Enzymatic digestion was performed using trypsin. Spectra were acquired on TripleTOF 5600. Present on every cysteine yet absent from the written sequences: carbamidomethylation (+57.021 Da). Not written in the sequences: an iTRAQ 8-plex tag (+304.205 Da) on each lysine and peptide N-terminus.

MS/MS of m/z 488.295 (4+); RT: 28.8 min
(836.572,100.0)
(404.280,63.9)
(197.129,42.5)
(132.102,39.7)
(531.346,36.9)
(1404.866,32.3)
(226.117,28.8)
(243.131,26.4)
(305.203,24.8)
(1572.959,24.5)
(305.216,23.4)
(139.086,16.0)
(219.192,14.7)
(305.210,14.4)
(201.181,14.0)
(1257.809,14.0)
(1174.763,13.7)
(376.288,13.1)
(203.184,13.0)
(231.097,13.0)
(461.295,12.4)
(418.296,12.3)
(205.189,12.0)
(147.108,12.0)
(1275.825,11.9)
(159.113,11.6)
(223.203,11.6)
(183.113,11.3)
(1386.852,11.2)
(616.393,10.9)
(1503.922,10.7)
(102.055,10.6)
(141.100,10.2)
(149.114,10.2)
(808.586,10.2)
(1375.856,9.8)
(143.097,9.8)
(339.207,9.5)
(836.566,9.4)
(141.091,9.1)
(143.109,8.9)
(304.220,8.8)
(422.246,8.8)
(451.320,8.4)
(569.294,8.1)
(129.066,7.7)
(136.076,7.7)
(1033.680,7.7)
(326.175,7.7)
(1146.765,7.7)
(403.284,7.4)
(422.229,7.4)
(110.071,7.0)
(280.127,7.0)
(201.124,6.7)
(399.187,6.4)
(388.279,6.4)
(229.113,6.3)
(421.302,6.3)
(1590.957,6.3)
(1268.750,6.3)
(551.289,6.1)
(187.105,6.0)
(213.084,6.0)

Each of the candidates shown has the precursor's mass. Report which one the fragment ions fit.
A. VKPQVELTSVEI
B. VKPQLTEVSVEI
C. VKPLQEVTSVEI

B, VKPQLTEVSVEI. Number of matched b and y ions: 6 for A, 9 for B and 6 for C.

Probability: 99%
Matched peaks:
102.055 imm. E
132.102 y1
159.113 internal VS-CO
187.105 internal VS
213.084 internal TE-H2O
226.117 internal PQ
231.097 internal TE
243.131 y2-H2O
305.210 whole tag
376.288 a1
404.280 b1
531.346 b4++
569.294 internal PQLTE
808.586 a2
836.572 b2
1174.763 b5
1257.809 b6-H2O
1275.825 b6
1386.852 b7-H2O
1404.866 b7
1503.922 b8
1572.959 b9-H2O
1590.957 b9